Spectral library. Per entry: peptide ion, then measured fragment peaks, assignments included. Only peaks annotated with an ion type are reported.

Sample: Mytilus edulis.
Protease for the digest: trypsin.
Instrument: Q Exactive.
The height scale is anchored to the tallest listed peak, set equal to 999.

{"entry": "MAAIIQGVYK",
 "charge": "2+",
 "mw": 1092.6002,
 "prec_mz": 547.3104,
 "masses": [84.045, 84.081, 86.097, 101.071, 104.053, 129.102, 130.085, 136.075, 147.112, 157.133, 175.090, 185.128, 186.087, 199.180, 203.084, 227.175, 242.149, 256.164, 274.121, 285.155, 299.171, 310.176, 398.238, 466.263, 577.301, 594.325, 707.407, 820.492, 891.530, 962.567],
 "heights": [70, 261, 999, 65, 511, 480, 87, 229, 165, 163, 558, 73, 56, 221, 527, 83, 114, 77, 461, 60, 129, 224, 63, 223, 141, 153, 403, 147, 252, 146],
 "annotation": ["immonium Q-NH3", "immonium K-NH3", "immonium L/I", "immonium Q", "immonium M", "y1-H2O", "y1-NH3", "immonium Y", "y1", "int(AI-CO)", "a2", "int(AI)", "int(QG)", "int(II-CO)", "b2", "int(II)", "int(IQ)", "int(AAI)", "b3", "int(QGV)", "int(IQG)", "y2", "int(IQGV)", "y4", "y5-NH3", "y5", "y6", "y7", "y8", "y9"]}
Confidence: fairly high

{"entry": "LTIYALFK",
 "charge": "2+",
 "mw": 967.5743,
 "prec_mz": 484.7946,
 "masses": [74.060, 84.081, 86.097, 120.080, 129.102, 130.086, 136.075, 147.113, 187.144, 197.128, 215.138, 276.169, 277.154, 294.180, 348.190, 407.266, 449.237, 478.301, 641.367, 754.443, 855.493],
 "heights": [36, 151, 999, 336, 180, 87, 105, 164, 236, 89, 98, 37, 99, 145, 187, 32, 27, 76, 149, 106, 39],
 "annotation": ["immonium T", "immonium K-NH3", "immonium L/I", "immonium F", "y1-H2O", "y1-NH3", "immonium Y", "y1", "a2", "b2-H2O", "b2", "y2-H2O", "y2-NH3", "y2", "int(IYA)", "y3", "int(TIYA)", "y4", "y5", "y6", "y7"]}
Confidence: high

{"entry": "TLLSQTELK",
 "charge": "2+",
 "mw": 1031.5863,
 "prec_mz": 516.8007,
 "masses": [74.060, 84.045, 84.081, 86.097, 101.071, 129.102, 130.086, 147.113, 187.144, 201.124, 215.139, 216.098, 231.098, 260.197, 371.229, 389.238, 430.230, 446.187, 490.286, 601.320, 618.338, 687.363, 705.376, 800.446, 818.460],
 "heights": [51, 46, 35, 279, 125, 49, 33, 52, 999, 10, 243, 33, 31, 77, 40, 27, 18, 37, 75, 22, 34, 24, 234, 33, 309],
 "annotation": ["a1", "immonium E-H2O", "immonium K-NH3", "immonium L/I", "immonium Q", "y1-H2O", "y1-NH3", "y1", "a2", "int(LS)", "b2", "int(SQ)", "int(TE)", "y2", "y3-H2O", "y3", "int(LSQT)", "int(SQTE)", "y4", "y5-NH3", "y5", "y6-H2O", "y6", "y7-H2O", "y7"]}
Confidence: high